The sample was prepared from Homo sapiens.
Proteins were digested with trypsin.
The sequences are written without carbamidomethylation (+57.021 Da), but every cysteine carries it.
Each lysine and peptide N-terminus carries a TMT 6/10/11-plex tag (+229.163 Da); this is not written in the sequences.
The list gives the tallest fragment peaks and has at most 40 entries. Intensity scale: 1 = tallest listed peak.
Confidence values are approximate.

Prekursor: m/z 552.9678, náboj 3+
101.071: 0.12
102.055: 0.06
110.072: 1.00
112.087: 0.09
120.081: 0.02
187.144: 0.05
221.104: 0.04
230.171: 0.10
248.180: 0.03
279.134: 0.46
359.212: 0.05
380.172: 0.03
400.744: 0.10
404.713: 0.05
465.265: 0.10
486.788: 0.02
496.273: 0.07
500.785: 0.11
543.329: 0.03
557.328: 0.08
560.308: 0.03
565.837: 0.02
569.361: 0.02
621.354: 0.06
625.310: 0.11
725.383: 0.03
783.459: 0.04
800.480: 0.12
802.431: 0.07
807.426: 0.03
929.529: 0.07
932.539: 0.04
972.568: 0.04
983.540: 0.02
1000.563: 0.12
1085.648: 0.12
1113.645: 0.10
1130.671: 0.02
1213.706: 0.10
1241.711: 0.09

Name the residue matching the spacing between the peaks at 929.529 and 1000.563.
With a residue mass of 71.037, alanine (A) matches the gap of 71.034.

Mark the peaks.
y2+ (279.134), b5+ (800.480), b5++ (400.744), b6+ (929.529), b6++ (465.265), b7+ (1000.563), b7++ (500.785), b8+ (1113.645), b8++ (557.328), b9+ (1241.711), b9++ (621.354), b3-NH3+ (569.361), b5-NH3+ (783.459), b7-NH3+ (983.540), a7+ (972.568), a8+ (1085.648), a9+ (1213.706), immonium Q (101.071), immonium E (102.055), immonium H (110.072), immonium R-NH3 (112.087), tag ion (230.171)

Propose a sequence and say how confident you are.
RISVDEALQHPY - very strong, 99%